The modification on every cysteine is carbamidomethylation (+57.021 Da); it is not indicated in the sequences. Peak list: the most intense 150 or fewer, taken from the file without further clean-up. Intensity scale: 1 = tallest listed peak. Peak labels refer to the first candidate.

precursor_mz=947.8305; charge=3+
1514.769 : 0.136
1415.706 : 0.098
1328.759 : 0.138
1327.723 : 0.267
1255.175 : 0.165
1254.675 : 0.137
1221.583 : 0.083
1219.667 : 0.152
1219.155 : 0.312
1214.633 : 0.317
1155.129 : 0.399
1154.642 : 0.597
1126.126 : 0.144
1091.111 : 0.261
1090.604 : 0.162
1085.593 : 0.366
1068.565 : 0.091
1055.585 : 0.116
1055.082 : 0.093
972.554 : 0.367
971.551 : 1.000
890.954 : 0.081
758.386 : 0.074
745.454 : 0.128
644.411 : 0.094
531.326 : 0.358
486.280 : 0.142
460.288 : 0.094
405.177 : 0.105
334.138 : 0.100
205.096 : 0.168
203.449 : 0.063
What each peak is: 205.096 is b2 | 334.138 is b3 | 405.177 is b4 | 460.288 is y4 | 486.280 is y9^2 | 531.326 is y5 | 644.411 is y6 | 745.454 is y7 | 971.551 is y9 | 972.554 is y9 13C | 1055.082 is y19^2 | 1055.585 is y19^2 13C | 1068.565 is y10-NH3 | 1085.593 is y10 | 1090.604 is y20^2 | 1091.111 is y20^2 13C | 1126.126 is y21^2 | 1154.642 is y22^2 | 1214.633 is y11 | 1219.155 is y23^2 | 1254.675 is y24^2 | 1255.175 is y24^2 13C | 1327.723 is y12 | 1415.706 is b14 | 1514.769 is b15
Putative peptide: GFEAEGAAAIVRNEVIENPETIATAIR
Estimated probability: 99%
Mods: none
Molecular formula: C123H201N35O42
Monoisotopic mass: 2840.4668 Da
Precursor mass error: +1.0 ppm
Share of listed intensity explained: 85%
Protein match: Threonine synthase (thrC, P04990)
Protein's organism: Bacillus subtilis
Precursor neutral mass: 2840.470 Da
Stretches of unproven order: G1-F2, A9-E14, P19-E20, T24-R27

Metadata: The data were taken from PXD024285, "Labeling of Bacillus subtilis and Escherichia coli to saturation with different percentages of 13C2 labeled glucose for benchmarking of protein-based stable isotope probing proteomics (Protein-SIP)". The study covers Escherichia coli and Bacillus subtilis subsp. subtilis 6051-HGW. The sample: strain: ATCC 6051; material: cells; medium: Bacillus minimal medium with glucose; treatment: glucose-2-13C labeling; dose: 0% 13C2 glucose (natural abundance). Digestion of the proteins employed trypsin. MS instrument: Q Exactive Plus | fragmentation: HCD.